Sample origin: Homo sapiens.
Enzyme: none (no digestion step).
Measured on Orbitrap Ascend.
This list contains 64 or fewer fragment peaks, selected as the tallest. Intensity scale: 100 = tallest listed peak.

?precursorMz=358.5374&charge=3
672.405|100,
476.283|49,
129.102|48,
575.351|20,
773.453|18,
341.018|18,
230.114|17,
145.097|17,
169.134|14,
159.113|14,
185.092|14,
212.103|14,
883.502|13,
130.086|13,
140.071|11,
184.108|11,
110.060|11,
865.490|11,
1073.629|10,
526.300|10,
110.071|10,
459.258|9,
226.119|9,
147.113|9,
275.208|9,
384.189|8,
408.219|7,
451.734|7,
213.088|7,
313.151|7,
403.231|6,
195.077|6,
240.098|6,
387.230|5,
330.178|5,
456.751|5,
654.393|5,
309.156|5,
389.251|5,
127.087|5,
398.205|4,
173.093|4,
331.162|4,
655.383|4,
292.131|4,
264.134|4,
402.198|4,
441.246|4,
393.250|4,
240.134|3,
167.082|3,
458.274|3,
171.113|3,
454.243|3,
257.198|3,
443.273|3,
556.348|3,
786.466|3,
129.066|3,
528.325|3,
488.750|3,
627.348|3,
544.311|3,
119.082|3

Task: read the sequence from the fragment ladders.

The precursor has m/z 358.5374 and charge 3+, which gives a neutral mass of 1072.590 Da.

y ladder, read from the C-terminal end, beginning with water plus a proton (19.018):
y1 147.113: +128.095 = K
y2 275.208: +128.095 = K
y3 389.251: +114.043 = N
y4 476.283: +87.032 = S
y5 575.351: +99.068 = V
y6 672.405: +97.054 = P
y7 773.453: +101.048 = T
Subtracting the last y ion from MH+: 300.14 = residues left unassigned

b series, read from the N-terminus, starting from a proton (1.007):
b2 173.093: +172.086 = possibly A + T
b4 402.198: +229.105 = possibly Q + T

The complement of y 773.453 lies 128.06 from b 173.093: Q

These steps get as far as [172.086 Da]QTPVSNKK, leaving the gaps open.

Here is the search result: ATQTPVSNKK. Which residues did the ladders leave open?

172.086 = AT (calculated 172.085)
The whole peptide comes to 1072.588 Da, against 1072.590 measured.

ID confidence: confident
Assigned peaks:
y6 672.405
y4 476.283
y1-H2O 129.102
y5 575.351
y7 773.453
int TQ 230.114
a2 145.097
int TQ-H2O 212.103
y8-H2O 883.502
y1-NH3 130.086
int PVSNK 526.300
y4-NH3 459.258
y1 147.113
y2 275.208
b4-H2O 384.189
int TQT-H2O 313.151
y7++ 387.230
int SNK 330.178
y6-H2O 654.393
y3 389.251
int PVSN 398.205
b2 173.093
int TQT 331.162
y6-NH3 655.383
b4 402.198
y4-H2O 458.274
y2-H2O 257.198